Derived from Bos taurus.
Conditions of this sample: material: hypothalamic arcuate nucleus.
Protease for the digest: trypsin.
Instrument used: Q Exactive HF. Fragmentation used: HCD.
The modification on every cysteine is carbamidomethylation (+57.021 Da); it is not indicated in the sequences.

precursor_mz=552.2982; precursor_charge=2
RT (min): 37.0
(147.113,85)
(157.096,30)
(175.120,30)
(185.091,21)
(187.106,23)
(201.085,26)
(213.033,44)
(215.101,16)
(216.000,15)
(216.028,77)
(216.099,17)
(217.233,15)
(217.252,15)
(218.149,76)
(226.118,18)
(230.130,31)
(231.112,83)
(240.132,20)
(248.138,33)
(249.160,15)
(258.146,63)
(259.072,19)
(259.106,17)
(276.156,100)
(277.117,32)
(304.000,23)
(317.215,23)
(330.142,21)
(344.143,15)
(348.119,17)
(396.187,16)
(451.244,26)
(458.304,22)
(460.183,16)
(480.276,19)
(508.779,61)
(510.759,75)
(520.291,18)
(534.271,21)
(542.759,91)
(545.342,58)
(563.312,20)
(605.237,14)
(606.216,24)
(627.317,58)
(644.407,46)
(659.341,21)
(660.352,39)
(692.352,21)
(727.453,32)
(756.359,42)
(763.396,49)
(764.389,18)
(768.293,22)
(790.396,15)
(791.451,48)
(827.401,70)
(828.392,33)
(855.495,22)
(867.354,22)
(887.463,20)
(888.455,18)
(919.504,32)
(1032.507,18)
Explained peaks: 175.120 = y1 +R; 458.304 = y4 +AIV; 545.342 = y5 +S; 644.407 = y6 +V; 791.451 = y7 +M(+15.99); 919.504 = y8 +Q; 508.779 = y9 2+ +P; 185.091 = b2 +SP; 460.183 = b4 +QM(+15.99); 451.244 = y8-H2O 2+; 396.187 = b4-CH4SO; 157.096 = a2
Top candidate: SPQM(+15.99)VSAIVR (confidence 99%)
PTMs: oxidation on M4 | Formula: C46H82N14O15S | Error: +1.2 ppm | Protein match: Catenin beta-1 (CTNNB1, Q0VCX4) | Species: Bos taurus | Order not shown by the fragments: A7-V9